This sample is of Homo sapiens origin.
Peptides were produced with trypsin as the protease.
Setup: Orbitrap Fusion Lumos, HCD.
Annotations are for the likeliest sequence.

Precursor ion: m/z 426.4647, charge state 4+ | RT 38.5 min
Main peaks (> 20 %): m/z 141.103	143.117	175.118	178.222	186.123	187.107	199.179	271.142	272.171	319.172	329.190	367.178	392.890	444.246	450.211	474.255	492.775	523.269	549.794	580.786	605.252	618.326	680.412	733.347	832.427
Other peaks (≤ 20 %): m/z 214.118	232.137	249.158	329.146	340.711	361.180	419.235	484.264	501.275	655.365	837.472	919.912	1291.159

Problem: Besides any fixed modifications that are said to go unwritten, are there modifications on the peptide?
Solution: Yes (a diglycine remnant of ubiquitin on K2).

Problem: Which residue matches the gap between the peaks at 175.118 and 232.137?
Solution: Subtraction gives 57.019, which matches the residue mass of glycine (G) (57.021).

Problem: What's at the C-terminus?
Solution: R = arginine.

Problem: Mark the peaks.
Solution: 175.12 (y1 +R), 232.14 (y2 +G), 361.18 (y3 +E), 605.25 (y5 +DE), 733.35 (y6 +K), 367.18 (y6^2+), 832.43 (y7 +V), 523.27 (y9^2+ +VN), 580.79 (y10^2+ +D), 549.79 (b9^2+), 329.15 (internal NVD)

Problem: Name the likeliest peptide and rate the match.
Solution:
  SK[GG]NVDVNVKDEEGR [secure, 99%]

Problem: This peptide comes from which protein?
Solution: Acyl-CoA-binding domain-containing protein 6 (ACBD6, Q9BR61), residues 180 to 193.

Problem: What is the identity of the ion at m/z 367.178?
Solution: m/z 367.178 is labelled y6^2+, which refers to the last 6 residues (KDEEGR), charge 2+.

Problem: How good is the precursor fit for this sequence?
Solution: The theoretical m/z is 426.4643, which gives an error of +0.9 ppm.

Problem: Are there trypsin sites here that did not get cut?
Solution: The missed-cleavage count is 1, with no cut after K9.